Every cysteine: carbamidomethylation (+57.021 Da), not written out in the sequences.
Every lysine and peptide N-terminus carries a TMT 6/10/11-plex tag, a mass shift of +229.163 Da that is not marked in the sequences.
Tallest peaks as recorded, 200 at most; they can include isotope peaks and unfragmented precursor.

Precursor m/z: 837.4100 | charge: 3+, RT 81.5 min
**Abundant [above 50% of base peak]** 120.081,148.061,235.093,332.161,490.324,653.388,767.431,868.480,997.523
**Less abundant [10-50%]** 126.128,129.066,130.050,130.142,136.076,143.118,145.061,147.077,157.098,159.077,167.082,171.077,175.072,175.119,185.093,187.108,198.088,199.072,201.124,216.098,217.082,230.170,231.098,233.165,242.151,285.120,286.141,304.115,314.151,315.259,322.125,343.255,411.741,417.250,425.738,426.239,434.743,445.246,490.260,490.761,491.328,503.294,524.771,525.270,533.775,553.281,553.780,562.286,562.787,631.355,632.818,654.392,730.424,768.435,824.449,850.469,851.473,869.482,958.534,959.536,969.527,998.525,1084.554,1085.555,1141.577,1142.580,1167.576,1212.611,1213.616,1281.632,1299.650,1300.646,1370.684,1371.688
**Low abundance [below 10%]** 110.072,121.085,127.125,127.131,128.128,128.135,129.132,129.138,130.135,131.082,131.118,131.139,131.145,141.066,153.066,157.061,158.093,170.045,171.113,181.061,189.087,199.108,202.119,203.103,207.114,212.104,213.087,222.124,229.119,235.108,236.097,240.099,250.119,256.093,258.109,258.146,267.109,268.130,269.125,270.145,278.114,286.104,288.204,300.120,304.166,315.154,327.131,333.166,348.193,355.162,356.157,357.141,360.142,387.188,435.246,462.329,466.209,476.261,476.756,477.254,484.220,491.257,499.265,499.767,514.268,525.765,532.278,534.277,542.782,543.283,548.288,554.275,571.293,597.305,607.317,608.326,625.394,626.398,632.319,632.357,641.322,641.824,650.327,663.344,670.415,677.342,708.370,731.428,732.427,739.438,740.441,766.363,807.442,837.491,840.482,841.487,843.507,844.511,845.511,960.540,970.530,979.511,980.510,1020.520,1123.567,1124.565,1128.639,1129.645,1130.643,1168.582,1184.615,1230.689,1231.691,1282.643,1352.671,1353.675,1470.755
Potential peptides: {"IFYNTESGASAVSSTPSFISSE": "99%"}
Precursor error: +0.7 ppm
Matched intensity: 67%
Cleavages seen: 15 of 21
Source protein: Proteasome subunit beta (Prosbeta1, Q95SA6)
Species: Drosophila melanogaster
Neutral mass: 2509.208 Da
Interpreted peaks: imm. F (120.081) | imm. F M+1 (121.085) | reporter ion (126.128) | reporter ion (127.125) | reporter ion (127.131) | reporter ion (128.128) | reporter ion (128.135) | GA internal (129.066) | reporter ion (129.132) | reporter ion (129.138) | y1-H2O+ (130.050) | reporter ion (130.135) | reporter ion (130.142) | AS-CO internal (131.082) | reporter ion (131.139) | reporter ion (131.145) | imm. Y (136.076) | AS-H2O internal (141.066) | AV-CO internal (143.118) | SG internal (145.061) | SS-CO internal (147.077) | y1+ (148.061) | SS-H2O internal (157.061) | PS-CO internal (157.098) | AS internal (159.077) | PS-H2O internal (167.082) | ST-H2O internal (171.077) | AV internal (171.113) | SS internal (175.072) | PS internal (185.093) | VS internal (187.108) | ST internal (189.087) | NT-H2O internal (198.088) | TP internal (199.108) | IS internal (201.124) | TE-CO internal (203.103) | SF-CO internal (207.114) | TE-H2O internal (213.087) | NT internal (216.098) | y2-H2O+ (217.082) | whole tag (230.170) | TE internal (231.098) | y2+ (235.093) | SF internal (235.108) | y2+ M+1 (236.097) | YN-CO internal (250.119) | SAV internal (258.146) | STP-H2O internal (268.130) | YN internal (278.114) | STP internal (286.141) | y3-H2O+ (304.115) | PSF-H2O internal (314.151) | PSF-H2O internal M+1 (315.154) | a1+ (315.259) | y3+ (322.125) | PSF internal (332.161) | PSF internal M+1 (333.166) | b1+ (343.255) | SFI internal (348.193) | PSFI internal (445.246) | a2+ (462.329) | b2+ (490.324) | b2+ M+1 (491.328) | PSFIS internal (532.278) | a3+ (625.394) | a3+ M+1 (626.398) | b3+ (653.388) | b3+ M+1 (654.392) | a4+ (739.438) | a4+ M+1 (740.441) | y7+ (766.363) | b4+ (767.431) | b4+ M+1 (768.435) | a5+ (840.482) | a5+ M+1 (841.487) | b5-H2O+ (850.469) | b5-H2O+ M+1 (851.473) | b5+ (868.480) | b5+ M+1 (869.482) | a6+ (969.527) | a6+ M+1 (970.530) | b6-H2O+ (979.511) | b6+ (997.523) | b6+ M+1 (998.525) | b7+ (1084.554) | b7+ M+1 (1085.555) | b8-H2O+ (1123.567) | b8-H2O+ M+1 (1124.565) | b8+ (1141.577) | b8+ M+1 (1142.580) | a9+ (1184.615) | b9+ (1212.611) | b9+ M+1 (1213.616) | b10-H2O+ (1281.632) | b10-H2O+ M+1 (1282.643) | b10+ (1299.650) | b10+ M+1 (1300.646) | b11-H2O+ (1352.671) | b11-H2O+ M+1 (1353.675) | b11+ (1370.684) | b11+ M+1 (1371.688)

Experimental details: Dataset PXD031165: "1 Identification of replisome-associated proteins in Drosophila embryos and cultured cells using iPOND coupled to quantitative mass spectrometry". The origin of the sample is Drosophila melanogaster. Conditions of this sample: extract: iPOND streptavidin pull-down of EdU-labelled nascent chromatin; multiplexed conditions: EdU pulse and thymidine chase replicates. The protease used was trypsin. Fragmentation used: HCD.